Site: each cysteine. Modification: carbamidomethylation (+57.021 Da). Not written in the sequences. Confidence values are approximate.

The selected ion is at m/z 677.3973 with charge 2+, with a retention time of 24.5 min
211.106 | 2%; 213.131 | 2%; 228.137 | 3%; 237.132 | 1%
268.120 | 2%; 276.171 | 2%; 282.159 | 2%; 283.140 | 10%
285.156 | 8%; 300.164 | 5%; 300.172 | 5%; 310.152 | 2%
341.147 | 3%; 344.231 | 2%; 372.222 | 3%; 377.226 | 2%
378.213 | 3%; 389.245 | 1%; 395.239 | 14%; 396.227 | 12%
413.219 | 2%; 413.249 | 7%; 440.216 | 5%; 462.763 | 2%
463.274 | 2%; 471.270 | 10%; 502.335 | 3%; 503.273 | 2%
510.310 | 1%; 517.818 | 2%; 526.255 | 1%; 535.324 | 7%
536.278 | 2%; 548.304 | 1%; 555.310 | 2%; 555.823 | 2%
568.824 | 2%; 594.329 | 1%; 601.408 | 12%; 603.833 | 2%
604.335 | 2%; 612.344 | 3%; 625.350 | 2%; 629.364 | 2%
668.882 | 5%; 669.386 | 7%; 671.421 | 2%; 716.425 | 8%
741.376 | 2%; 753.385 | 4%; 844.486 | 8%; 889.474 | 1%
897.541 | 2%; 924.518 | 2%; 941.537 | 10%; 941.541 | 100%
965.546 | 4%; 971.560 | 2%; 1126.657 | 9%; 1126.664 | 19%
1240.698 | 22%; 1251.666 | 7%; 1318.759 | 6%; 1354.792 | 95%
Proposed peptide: INGKPQDVIITR
P(correct): 99%
PTMs: none; Explained intensity: 58%; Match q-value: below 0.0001; Protein match: Uncharacterized protein (CCNA_00636, A0A0H3C692); Protein positions: 35-46; Species: Caulobacter vibrioides; Observed mass: 1352.780 Da; Residues the ladder does not order: T11-R12
Fragment matches: 211.106 is b2-NH3; 228.137 is b2; 276.171 is y2; 285.156 is b3; 300.164 is int NGK; 341.147 is int PQD; 372.222 is y3-NH3; 389.245 is y3; 395.239 is b4-H2O; 396.227 is b4-NH3; 413.249 is b4; 440.216 is int PQDV; 462.763 is y8-NH3++; 471.270 is y8++; 502.335 is y4; 510.310 is b5; 535.324 is y9++; 555.310 is y10-NH3++; 601.408 is y5; 612.344 is y11-NH3++; 668.882 is precursor-NH3++; 669.386 is precursor-NH3++ isotope; 716.425 is y6; 753.385 is b7; 844.486 is y7; 924.518 is y8-NH3; 941.541 is y8; 965.546 is b9; 1126.657 is y10; 1240.698 is y11

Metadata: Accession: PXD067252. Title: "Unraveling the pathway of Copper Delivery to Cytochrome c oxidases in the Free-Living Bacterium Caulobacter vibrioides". The sample was prepared from Caulobacter vibrioides NA1000. Sample conditions: strain: NA1000; material: whole cells. Digestion protease: trypsin. Source instrument: timsTOF Pro.